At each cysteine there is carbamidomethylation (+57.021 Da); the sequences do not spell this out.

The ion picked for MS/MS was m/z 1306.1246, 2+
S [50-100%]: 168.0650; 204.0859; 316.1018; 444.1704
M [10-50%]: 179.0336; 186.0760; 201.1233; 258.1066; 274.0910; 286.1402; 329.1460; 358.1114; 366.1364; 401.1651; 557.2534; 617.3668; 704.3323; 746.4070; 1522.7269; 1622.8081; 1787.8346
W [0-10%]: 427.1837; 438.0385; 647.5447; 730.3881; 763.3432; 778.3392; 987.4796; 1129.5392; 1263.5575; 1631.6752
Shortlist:
* (+43.01)-DVADLFQSAVCSSETLVEKNDLK	0.30
Assigned peaks: b2+ = 258.1066, internal-VAD = 286.1402, b3+ = 329.1460, b4+ = 444.1704, b5+ = 557.2534, y5+ = 617.3668, b6+ = 704.3323, y6+ = 746.4070, y13+ = 1522.7269

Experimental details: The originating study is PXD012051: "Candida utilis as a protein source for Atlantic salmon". Derived from Salmo salar. Plasma diluted to 40 µg protein, in-solution trypsin digestion, ZipTip C18 cleanup; nanoLC on 50 cm Acclaim PepMap C18 coupled to Q Exactive, DDA top-10 HCD, label-free MS1 quantification with MaxQuant. Digestion of the proteins employed trypsin. MS instrument: Q Exactive.